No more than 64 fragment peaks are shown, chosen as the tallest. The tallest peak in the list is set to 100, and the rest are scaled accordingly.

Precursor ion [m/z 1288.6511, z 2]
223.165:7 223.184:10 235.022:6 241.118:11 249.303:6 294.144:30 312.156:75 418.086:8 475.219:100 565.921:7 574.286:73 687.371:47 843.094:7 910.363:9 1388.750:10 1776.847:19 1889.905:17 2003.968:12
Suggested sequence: (ac)-PTAYVLINC(cam)DLGSEEDIIRDLK
Posterior probability: 0.90
Modifications: acetylation on the N-terminus and carbamidomethylation on C9
Chemical formula: C112H182N28O39S
Theoretical neutral mass: 2575.2840 Da
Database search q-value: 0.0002
Protein match: Putative transcriptional regulator, AsnC family (NVIE_029150, A0A060HVW9)
Residues: 2-23
Order not fixed by the main ion series: P1-T2, N8-K22
Peak annotations: 475.219 (b4), 312.156 (b3), 574.286 (b5), 687.371 (b6), 294.144 (b3-H2O), 1776.847 (y15), 241.118 (b2)

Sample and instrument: Species: Nitrososphaera viennensis EN76. Experimental condition: strain: EN76; material: cells; treatment: copper limitation (TETA chelator); time: 13 days; extract: TRIzol protein extract. The sample was digested using trypsin. The instrument used was Q Exactive Plus. These are deconvoluted peaks, so an ion of higher charge, the precursor included, can appear at its 1+ m/z.